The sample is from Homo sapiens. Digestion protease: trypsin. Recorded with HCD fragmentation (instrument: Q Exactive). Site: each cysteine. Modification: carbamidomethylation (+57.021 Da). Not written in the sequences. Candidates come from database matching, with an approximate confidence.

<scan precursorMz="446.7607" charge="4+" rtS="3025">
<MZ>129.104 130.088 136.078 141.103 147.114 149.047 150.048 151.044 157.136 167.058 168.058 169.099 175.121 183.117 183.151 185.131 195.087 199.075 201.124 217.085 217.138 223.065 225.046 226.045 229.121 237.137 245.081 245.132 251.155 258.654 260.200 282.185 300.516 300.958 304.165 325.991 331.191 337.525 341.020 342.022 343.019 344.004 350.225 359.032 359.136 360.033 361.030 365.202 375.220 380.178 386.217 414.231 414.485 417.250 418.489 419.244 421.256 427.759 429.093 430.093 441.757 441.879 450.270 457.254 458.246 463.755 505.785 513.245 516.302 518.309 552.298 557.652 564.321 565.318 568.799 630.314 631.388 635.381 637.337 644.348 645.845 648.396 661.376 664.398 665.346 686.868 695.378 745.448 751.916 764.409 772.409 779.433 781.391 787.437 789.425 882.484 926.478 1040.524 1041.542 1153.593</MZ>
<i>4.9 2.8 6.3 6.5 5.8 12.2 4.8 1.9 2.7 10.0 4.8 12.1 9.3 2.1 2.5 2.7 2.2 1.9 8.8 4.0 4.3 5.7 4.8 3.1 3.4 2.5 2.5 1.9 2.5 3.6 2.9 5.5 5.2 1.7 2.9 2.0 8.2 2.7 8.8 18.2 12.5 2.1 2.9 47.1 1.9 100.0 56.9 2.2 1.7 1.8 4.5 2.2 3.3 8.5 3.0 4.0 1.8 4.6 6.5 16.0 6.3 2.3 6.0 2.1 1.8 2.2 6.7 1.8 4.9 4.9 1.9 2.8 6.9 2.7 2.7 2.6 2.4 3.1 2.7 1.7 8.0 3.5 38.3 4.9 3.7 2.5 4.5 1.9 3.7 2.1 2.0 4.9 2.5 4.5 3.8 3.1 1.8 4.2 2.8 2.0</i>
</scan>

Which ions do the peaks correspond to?
y1 175.121 | y2 304.165 | y3 417.250 | y4 564.321 | y5 661.376 | y5^2 331.191 | y6 789.425 | y7 926.478 | y7^2 463.755 | y8 1040.524 | y9 1153.593 | y10^2 645.845 | y11^2 695.378 | y12^2 751.916 | y13^2 787.437 | y14^3 557.652 | y14^4 418.489 | b3 282.185 | b6 631.388 | b10^3 375.220 | y5-NH3 644.348 | y6-NH3 772.409 | y6-H2O^2 386.217 | y9-NH3^2 568.799 | y10-NH3^2 637.337 | y11-NH3^2 686.868 | b8-NH3^2 421.256 | a2 183.151 | int(IVH) 350.225 | int(PAIVH) 518.309

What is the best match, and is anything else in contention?
* LPAIVHINHQPFLER [99%]